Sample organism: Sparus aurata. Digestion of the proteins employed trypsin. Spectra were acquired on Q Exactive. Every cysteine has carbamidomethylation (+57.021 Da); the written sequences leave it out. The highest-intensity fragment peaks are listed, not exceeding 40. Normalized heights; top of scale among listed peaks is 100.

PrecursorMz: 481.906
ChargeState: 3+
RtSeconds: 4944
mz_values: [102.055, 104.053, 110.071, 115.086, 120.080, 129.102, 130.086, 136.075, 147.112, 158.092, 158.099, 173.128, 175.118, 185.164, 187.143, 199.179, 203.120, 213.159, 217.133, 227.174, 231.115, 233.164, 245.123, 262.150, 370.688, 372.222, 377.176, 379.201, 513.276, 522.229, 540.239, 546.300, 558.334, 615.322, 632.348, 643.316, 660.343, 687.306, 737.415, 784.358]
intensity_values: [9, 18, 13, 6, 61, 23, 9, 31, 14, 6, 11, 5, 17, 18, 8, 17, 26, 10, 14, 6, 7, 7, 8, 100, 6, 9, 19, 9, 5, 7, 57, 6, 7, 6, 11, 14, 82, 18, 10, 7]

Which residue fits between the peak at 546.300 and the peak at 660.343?
Peak-to-peak difference 114.043; matches asparagine (N), residue mass 114.043.

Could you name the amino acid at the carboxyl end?
The residue is arginine (R).

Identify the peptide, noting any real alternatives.
FLRENPFYDSR [99%]

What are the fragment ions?
262.150 -> y(2); 660.343 -> b(5); 120.080 -> immonium F; 540.239 -> y(4); 136.075 -> immonium Y; 377.176 -> y(3); 687.306 -> y(5); 175.118 -> y(1); 643.316 -> b(5)-NH3; 632.348 -> a(5); 102.055 -> immonium E; 379.201 -> b(6) 2+; 245.123 -> y(2)-NH3; 522.229 -> y(4)-H2O; 233.164 -> a(2); 784.358 -> y(6); 158.092 -> y(1)-NH3; 546.300 -> b(4); 370.688 -> b(6)-NH3 2+; 513.276 -> int LREN